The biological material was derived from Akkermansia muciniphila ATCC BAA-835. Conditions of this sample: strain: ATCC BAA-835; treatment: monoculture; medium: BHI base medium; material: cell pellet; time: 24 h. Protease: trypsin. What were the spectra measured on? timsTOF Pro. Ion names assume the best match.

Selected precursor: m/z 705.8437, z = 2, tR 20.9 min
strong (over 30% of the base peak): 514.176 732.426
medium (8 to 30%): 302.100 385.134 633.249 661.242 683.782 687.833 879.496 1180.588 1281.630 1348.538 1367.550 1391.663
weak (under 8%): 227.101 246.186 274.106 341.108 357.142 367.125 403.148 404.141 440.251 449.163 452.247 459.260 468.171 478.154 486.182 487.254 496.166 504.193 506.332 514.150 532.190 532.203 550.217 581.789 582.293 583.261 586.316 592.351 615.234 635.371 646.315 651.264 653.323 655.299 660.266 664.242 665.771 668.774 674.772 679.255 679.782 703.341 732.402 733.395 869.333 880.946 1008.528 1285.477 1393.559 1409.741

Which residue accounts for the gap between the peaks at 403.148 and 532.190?
The step is 129.042; glutamate (E) has residue mass 129.043 and matches it.

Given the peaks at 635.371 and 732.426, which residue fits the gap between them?
Gap of 97.055 observed, consistent with residue mass 97.053 for proline (P).

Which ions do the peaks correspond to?
  506.332 y4
  635.371 y5 +E
  732.426 y6 +P
  879.496 y7 +F
  440.251 y7^2
  1008.528 y8 +E
  1180.588 y10 +N(deam)G
  1281.630 y11 +T
  403.148 b4
  532.190 b5 +E
  679.255 b6 +F
  581.789 y10-18^2
  385.134 b4-18
  514.176 b5-18
  661.242 b6-18
  504.193 a5
  651.264 a6
  227.101 int(PE)
  302.100 int(N(deam)GE)
  449.163 int(N(deam)GEF)
  487.254 int(PEFL)
  582.293 y10-18^2 iso1

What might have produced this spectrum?
ETN(deam)GEFPEFLVK
Reliability: 98%

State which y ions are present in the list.
y4, y5, y6, y7, y8, y10 and y11.

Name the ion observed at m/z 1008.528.
The identity of the m/z 1008.528 peak is y8: the last 8 residues (EFPEFLVK), charge 1+.